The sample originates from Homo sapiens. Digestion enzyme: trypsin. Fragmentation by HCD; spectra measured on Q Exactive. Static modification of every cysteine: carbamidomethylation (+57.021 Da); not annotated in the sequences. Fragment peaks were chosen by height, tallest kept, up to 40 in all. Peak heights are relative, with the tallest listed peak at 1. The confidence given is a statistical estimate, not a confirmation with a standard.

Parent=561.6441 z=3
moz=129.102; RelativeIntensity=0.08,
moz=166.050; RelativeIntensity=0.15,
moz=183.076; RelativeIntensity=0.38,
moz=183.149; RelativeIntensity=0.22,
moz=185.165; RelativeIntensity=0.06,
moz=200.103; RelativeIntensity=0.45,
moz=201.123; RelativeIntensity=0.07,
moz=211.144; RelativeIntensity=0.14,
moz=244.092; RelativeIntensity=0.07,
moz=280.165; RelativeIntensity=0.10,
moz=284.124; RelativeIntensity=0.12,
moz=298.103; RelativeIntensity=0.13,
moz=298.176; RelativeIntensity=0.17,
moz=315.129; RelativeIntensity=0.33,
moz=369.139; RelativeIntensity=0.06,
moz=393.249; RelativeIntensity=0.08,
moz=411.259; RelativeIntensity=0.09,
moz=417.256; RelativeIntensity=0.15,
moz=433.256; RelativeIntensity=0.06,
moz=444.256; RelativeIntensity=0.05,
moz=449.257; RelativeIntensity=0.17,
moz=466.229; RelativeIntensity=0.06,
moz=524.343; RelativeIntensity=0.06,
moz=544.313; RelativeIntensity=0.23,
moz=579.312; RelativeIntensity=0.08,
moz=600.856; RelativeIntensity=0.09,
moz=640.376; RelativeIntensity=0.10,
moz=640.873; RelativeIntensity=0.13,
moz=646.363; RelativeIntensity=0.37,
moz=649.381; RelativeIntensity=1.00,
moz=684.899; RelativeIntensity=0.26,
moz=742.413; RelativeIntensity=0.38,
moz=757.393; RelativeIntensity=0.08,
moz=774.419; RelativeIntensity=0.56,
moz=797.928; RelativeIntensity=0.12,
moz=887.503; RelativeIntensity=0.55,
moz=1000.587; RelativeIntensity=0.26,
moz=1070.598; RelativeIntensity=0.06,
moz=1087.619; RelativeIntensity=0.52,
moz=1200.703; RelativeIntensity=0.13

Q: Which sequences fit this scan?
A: AQDAPLSLLQTQGGRK
Estimated probability: 99%
Lower-ranked matches: none close

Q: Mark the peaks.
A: 417.256: y4+; 646.363: y6+; 774.419: y7+; 887.503: y8+; 444.256: y8++; 1000.587: y9+; 1087.619: y10+; 544.313: y10++; 1200.703: y11+; 600.856: y11++; 649.381: y12++; 684.899: y13++; 742.413: y14++; 200.103: b2+; 315.129: b3+; 129.102: y1-H2O+; 757.393: y7-NH3+; 1070.598: y10-NH3+; 640.376: y12-H2O++; 640.873: y12-NH3++; 797.928: y15-NH3++; 183.076: b2-NH3+; 298.103: b3-NH3+; 369.139: b4-NH3+; 183.149: PL-CO internal; 201.123: LS internal; 211.144: PL internal; 244.092: QD internal; 280.165: PLS-H2O internal; 284.124: DAP internal; 298.176: PLS internal; 411.259: PLSL internal; 524.343: PLSLL internal

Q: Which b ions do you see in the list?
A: b2 and b3.

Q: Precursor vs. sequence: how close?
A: The theoretical value, m/z 561.6443, yields a relative error of -0.4 ppm.

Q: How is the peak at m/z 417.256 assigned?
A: m/z 417.256 is assigned as y4+, that is, the last 4 residues (GGRK), charge 1+.

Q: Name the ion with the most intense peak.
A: The ion y12++ accounts for m/z 649.381: the last 12 residues (PLSLLQTQGGRK), charge 2+.